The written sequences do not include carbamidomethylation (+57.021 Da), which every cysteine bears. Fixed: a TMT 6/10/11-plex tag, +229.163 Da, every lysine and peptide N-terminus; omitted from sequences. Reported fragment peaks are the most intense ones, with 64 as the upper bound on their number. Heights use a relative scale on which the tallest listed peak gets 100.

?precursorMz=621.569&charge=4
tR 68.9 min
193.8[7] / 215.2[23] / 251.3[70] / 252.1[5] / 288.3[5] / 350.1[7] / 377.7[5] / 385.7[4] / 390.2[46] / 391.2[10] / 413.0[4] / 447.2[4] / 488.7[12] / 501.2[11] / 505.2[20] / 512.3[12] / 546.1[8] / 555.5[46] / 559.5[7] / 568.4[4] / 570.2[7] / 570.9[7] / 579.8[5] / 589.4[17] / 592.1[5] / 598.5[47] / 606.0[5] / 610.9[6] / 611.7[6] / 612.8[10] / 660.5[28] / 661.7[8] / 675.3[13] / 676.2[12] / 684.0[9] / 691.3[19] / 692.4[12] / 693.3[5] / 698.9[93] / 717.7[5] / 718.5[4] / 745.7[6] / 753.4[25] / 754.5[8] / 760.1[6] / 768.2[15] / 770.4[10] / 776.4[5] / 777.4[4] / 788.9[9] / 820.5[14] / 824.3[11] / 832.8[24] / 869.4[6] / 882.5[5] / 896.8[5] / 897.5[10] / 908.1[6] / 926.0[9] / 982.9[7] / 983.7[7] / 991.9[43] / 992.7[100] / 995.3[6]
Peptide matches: {"RDPALSMRPLPAEEGEDGTGR": "99%"}
Modifications: only the fixed ones
Chemical formula: C100[13C]4H172N31[15N]O36S
Calculated mass: 2482.2437 Da
Matched intensity: 55%
Species: Paratrimastix pyriformis
Precursor neutral mass: 2482.247 Da
Ion assignments:
193.8	b1²⁺
251.3	b2²⁺
390.2	y4
391.2	y4 13C
488.7	b11³⁺
501.2	b2
505.2	y5
555.5	b13³⁺
559.5	y11²⁺
598.5	b14³⁺ or b3
660.5	b16³⁺
684.0	b10²⁺
691.3	y7
698.9	b17³⁺
768.2	b12²⁺
820.5	y8
832.8	b13²⁺
869.4	b6
908.1	y17²⁺
926.0	b15²⁺
991.9	y19²⁺

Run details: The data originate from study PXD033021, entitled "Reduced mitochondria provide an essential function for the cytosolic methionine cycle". The sample under study is from Paratrimastix pyriformis. The study maps the subcellular proteome of the free-living anaerobic flagellate Paratrimastix pyriformis, which has reduced mitochondria, using LOPIT. Differential centrifugation fractions were TMT-labelled, pooled into one multiplex and split into high-pH reversed-phase fractions, to assign proteins to organelles including those of one-carbon folate metabolism. Conditions of this sample: material: cells; tmt channels: differential centrifugation subcellular fractions (LOPIT). Cleavage enzyme: trypsin. Instrument: Orbitrap Fusion (fragmentation by CID). Low-resolution MS/MS; allow 0.5 m/z on fragment masses.